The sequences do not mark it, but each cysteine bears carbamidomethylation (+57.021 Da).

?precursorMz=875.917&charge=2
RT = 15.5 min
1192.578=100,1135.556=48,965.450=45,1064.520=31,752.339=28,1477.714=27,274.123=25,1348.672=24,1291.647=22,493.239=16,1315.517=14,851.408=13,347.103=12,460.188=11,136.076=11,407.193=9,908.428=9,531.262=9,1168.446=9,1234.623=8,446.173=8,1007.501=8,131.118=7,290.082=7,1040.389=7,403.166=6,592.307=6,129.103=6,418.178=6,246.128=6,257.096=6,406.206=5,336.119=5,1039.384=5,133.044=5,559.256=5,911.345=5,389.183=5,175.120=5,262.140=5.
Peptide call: unknown
Neutral mass: 1749.819 Da

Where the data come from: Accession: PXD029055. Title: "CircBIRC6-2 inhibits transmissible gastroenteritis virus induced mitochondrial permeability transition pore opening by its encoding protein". Sample from Sus scrofa domesticus. Porcine IPEC-J2 cells overexpressing Flag-tagged BIRC6-236aa were infected with the virus. Lysates were immunoprecipitated with anti-Flag or control IgG in two replicates to identify interacting proteins, and one run analysed BIRC6-236aa peptides. Proteolytic enzyme: trypsin. For these measurements the instrument was Orbitrap Fusion Lumos and fragmentation was done by HCD.